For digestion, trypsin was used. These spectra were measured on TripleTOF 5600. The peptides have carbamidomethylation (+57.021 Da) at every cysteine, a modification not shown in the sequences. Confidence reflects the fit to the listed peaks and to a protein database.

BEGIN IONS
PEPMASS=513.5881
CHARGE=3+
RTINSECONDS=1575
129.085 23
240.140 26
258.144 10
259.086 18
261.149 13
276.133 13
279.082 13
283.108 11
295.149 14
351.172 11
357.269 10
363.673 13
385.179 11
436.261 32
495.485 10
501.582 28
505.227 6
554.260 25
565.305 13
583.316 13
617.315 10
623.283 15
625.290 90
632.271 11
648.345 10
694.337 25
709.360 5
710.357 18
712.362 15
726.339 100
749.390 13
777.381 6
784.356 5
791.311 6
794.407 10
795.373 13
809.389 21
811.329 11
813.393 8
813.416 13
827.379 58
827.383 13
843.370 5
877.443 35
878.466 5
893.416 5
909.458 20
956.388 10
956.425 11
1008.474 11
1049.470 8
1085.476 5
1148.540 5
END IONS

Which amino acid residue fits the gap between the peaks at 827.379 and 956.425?
For a gap of 129.046, the match is glutamate (E), with residue mass 129.043.

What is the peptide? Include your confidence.
EKPVEETTADYEK (prob. 0.99)

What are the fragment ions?
m/z 240.140: b2-H2O
m/z 258.144: b2
m/z 363.673: y6^2
m/z 436.261: b4-H2O
m/z 554.260: y4
m/z 565.305: b5-H2O
m/z 583.316: b5
m/z 623.283: b11-H2O^2
m/z 625.290: y5
m/z 694.337: b6-H2O
m/z 712.362: b6
m/z 726.339: y6
m/z 809.389: y7-H2O
m/z 813.393: b7
m/z 827.379: y7
m/z 956.425: y8
m/z 1085.476: y9

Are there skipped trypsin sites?
No.

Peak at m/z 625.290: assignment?
m/z 625.290, ion y5, the last 5 residues (ADYEK), charge 1+.